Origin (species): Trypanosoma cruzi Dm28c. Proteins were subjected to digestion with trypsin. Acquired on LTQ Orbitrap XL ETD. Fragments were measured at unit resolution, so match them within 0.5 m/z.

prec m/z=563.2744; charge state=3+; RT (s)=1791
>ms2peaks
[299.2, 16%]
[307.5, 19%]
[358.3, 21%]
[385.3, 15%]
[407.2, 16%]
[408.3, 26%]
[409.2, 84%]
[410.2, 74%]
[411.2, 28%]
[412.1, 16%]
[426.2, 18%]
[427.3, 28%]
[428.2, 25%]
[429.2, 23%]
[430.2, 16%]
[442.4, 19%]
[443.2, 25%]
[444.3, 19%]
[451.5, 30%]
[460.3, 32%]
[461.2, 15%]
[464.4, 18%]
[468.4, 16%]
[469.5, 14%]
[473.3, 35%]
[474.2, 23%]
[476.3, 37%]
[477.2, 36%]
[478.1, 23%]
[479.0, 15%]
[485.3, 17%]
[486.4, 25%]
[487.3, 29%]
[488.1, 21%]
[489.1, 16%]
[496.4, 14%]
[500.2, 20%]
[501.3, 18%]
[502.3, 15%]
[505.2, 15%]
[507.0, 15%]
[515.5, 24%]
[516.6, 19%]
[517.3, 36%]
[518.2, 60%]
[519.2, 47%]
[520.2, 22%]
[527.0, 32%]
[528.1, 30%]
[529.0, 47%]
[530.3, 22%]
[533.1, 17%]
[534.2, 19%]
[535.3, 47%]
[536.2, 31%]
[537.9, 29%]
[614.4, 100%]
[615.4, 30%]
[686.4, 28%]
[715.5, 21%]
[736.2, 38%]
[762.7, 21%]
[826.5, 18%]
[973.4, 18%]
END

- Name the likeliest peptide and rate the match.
  GC(cam)VHDAEGFTPEKLK
Confidence in the match: 99%
Other contenders: -

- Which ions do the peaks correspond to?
  b7^2+ 385.3, y8^2+ 460.3, b9^2+ 487.3, y4 517.3, b10^2+ 537.9, y5 614.4, y5 M+1 615.4, y12^2+ 686.4, y6 715.5, y13^2+ 736.2, b8 826.5, b9 973.4

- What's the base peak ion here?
  Assignment for m/z 614.4: y5, i.e. the last 5 residues (PEKLK), charge 1+.

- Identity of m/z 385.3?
  m/z 385.3: b7^2+, the first 7 residues (GCVHDAE), charge 2+.

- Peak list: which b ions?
  b7, b8, b9 and b10.